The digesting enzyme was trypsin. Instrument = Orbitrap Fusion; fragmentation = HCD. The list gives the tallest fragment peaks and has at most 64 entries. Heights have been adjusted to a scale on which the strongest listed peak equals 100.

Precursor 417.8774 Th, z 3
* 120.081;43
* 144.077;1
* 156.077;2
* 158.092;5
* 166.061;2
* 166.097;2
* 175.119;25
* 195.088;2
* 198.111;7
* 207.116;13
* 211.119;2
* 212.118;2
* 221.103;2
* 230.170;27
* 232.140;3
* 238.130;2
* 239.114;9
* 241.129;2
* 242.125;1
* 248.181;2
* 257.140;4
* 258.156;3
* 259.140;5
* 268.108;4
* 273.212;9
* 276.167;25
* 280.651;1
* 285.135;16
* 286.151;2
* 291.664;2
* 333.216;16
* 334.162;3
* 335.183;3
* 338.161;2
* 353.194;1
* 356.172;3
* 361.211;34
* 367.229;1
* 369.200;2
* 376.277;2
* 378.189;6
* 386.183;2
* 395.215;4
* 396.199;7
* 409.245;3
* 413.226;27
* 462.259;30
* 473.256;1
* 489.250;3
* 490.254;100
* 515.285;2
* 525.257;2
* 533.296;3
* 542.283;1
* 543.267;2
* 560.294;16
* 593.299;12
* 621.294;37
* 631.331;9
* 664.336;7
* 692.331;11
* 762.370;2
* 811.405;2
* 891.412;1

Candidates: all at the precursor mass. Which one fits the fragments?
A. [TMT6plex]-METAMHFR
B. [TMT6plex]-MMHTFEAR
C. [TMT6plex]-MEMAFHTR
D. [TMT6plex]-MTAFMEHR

Pick C, [TMT6plex]-MEMAFHTR. Per candidate, the matched b and y ions number 5 for A, 3 for B, 13 for C and 6 for D.

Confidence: 0.99
Ion assignments: 120.081 = immonium F | 158.092 = y1-NH3 | 175.119 = y1 | 198.111 = y3-H2O²⁺ | 207.116 = y3²⁺ | 211.119 = internal HT-CO | 221.103 = internal HT-H2O | 230.170 = cleaved tag | 239.114 = internal HT | 257.140 = internal FH-CO | 258.156 = y2-H2O | 259.140 = y2-NH3 | 276.167 = y2 | 280.651 = y4²⁺ | 285.135 = internal FH | 333.216 = a1 | 356.172 = internal AFH | 361.211 = b1 | 386.183 = internal FHT | 395.215 = y3-H2O | 396.199 = y3-NH3 | 413.226 = y3 | 462.259 = a2 | 490.254 = b2 | 542.283 = y4-H2O | 543.267 = y4-NH3 | 560.294 = y4 | 593.299 = a3 | 621.294 = b3 | 631.331 = y5 | 664.336 = a4 | 692.331 = b4 | 762.370 = y6 | 891.412 = y7